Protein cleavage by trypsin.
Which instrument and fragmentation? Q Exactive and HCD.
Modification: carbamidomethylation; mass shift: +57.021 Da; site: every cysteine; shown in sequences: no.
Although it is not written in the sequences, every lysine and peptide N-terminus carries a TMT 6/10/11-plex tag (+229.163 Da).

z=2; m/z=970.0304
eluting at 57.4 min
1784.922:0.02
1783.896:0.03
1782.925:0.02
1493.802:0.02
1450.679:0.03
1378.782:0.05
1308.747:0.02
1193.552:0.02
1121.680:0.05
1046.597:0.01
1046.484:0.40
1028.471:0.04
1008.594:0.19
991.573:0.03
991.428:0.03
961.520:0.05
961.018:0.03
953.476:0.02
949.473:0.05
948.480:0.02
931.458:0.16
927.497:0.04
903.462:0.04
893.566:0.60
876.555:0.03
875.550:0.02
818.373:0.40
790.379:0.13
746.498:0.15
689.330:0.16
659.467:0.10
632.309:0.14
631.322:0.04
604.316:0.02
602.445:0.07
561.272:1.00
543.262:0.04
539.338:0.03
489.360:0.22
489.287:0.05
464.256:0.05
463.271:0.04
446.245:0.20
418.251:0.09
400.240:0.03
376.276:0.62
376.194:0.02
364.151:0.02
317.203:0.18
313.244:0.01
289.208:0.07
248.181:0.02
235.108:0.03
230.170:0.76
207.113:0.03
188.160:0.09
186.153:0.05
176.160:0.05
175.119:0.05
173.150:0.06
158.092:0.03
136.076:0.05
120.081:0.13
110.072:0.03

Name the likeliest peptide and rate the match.
SEDAGELDFSGLLK
Chance of being right: 0.99
Other possibilities: none

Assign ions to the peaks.
120.08 = immonium F, 207.11 = FS-CO internal, 230.17 = whole tag, 235.11 = FS internal, 289.21 = a1, 317.20 = b1, 376.28 = y1, 418.25 = a2, 446.25 = b2, 489.36 = y2, 543.26 = b3-H2O, 561.27 = b3, 602.45 = y3, 604.32 = a4, 632.31 = b4, 659.47 = y4, 689.33 = b5, 746.50 = y5, 790.38 = a6, 818.37 = b6, 875.55 = y6-H2O, 893.57 = y6, 903.46 = a7, 931.46 = b7, 961.02 = p-H2O(2+), 961.52 = p-NH3(2+), 991.57 = y7-NH3, 1008.59 = y7, 1028.47 = b8-H2O, 1046.48 = b8, 1121.68 = y8, 1193.55 = b9, 1378.78 = y11, 1450.68 = b12, 1493.80 = y12

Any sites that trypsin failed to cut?
No site was missed.

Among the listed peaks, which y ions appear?
y1, y2, y3, y4, y5, y6, y7, y8, y11 and y12.